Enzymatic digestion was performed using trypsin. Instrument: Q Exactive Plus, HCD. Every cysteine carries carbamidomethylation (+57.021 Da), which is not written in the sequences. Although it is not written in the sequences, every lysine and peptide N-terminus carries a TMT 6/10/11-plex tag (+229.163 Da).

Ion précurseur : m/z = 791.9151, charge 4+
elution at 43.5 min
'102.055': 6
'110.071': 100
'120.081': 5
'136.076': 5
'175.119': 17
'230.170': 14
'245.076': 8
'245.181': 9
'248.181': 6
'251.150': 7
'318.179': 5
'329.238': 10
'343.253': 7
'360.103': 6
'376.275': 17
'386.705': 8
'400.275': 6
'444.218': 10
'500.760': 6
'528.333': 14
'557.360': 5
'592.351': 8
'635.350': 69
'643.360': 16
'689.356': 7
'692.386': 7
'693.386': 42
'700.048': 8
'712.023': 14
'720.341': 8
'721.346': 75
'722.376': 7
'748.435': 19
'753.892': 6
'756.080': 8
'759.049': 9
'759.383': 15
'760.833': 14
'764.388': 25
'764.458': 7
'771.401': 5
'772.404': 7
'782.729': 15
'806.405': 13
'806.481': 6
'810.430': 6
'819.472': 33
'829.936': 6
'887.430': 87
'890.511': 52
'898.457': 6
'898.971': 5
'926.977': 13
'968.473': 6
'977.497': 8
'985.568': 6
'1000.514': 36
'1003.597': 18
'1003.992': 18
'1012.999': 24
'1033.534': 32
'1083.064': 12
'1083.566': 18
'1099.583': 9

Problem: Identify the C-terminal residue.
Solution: R (arginine).

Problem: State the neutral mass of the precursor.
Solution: 3163.631 Da [(m/z − 1.00728) × 4].

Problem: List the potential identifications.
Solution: VAQDEDIVGGVGHLCSSAHLAALPTYVR [99%]

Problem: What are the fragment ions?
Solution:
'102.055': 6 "imm. E"
'110.071': 100 "imm. H"
'120.081': 5 "?"
'136.076': 5 "imm. Y"
'175.119': 17 "y1"
'230.170': 14 "whole tag"
'245.076': 8 "internal DE"
'245.181': 9 "?"
'248.181': 6 "?"
'251.150': 7 "internal HL"
'318.179': 5 "y5²⁺"
'329.238': 10 "b1"
'343.253': 7 "?"
'360.103': 6 "internal DED"
'376.275': 17 "?"
'386.705': 8 "?"
'400.275': 6 "b2"
'444.218': 10 "?"
'500.760': 6 "?"
'528.333': 14 "b3"
'557.360': 5 "?"
'592.351': 8 "?"
'635.350': 69 "y5"
'643.360': 16 "b4"
'689.356': 7 "y20³⁺"
'692.386': 7 "?"
'693.386': 42 "y13²⁺"
'700.048': 8 "?"
'712.023': 14 "?"
'720.341': 8 "?"
'721.346': 75 "?"
'722.376': 7 "y21³⁺"
'748.435': 19 "y6"
'753.892': 6 "b13²⁺"
'756.080': 8 "?"
'759.049': 9 "b20³⁺"
'759.383': 15 "b20³⁺ isotope"
'760.833': 14 "?"
'764.388': 25 "y14-H2O²⁺"
'764.458': 7 "?"
'771.401': 5 "?"
'772.404': 7 "b5"
'782.729': 15 "b21³⁺"
'806.405': 13 "b22³⁺"
'806.481': 6 "?"
'810.430': 6 "b14²⁺"
'819.472': 33 "y7"
'829.936': 6 "y15²⁺"
'887.430': 87 "b6"
'890.511': 52 "y8"
'898.457': 6 "?"
'898.971': 5 "?"
'926.977': 13 "y17²⁺"
'968.473': 6 "b17-H2O²⁺"
'977.497': 8 "?"
'985.568': 6 "?"
'1000.514': 36 "b7"
'1003.597': 18 "y9"
'1003.992': 18 "b18-H2O²⁺"
'1012.999': 24 "b18²⁺"
'1033.534': 32 "y20²⁺"
'1083.064': 12 "y21²⁺"
'1083.566': 18 "y21²⁺ isotope"
'1099.583': 9 "b8"

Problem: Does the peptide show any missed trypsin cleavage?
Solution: The peptide contains none.